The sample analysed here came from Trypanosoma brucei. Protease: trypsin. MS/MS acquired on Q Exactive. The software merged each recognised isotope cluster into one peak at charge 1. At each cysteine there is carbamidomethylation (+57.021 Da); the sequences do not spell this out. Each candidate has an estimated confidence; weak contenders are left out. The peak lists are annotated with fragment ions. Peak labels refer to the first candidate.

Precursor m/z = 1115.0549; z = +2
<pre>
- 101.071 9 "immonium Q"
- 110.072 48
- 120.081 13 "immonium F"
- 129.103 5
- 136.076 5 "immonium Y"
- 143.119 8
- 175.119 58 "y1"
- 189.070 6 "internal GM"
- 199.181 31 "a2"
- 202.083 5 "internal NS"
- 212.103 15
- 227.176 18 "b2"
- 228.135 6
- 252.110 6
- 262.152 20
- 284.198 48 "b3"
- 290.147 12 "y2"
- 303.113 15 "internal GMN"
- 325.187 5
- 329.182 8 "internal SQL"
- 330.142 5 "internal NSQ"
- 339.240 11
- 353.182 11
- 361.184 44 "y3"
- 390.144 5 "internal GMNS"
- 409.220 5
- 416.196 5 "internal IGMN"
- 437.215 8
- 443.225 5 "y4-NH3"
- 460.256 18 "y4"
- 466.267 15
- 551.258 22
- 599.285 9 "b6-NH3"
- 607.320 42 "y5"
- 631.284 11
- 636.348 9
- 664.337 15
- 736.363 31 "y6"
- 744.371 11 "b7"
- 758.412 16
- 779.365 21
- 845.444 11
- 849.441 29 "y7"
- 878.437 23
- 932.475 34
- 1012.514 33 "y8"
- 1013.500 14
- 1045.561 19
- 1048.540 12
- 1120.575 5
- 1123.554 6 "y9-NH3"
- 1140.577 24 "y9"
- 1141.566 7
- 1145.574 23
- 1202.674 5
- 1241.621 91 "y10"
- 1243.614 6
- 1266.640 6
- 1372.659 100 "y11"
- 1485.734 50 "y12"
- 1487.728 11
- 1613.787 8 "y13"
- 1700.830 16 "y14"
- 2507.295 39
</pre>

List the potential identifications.
LIGMNSQLMTQYIEFVADR
Match confidence: 99%
Runners-up: none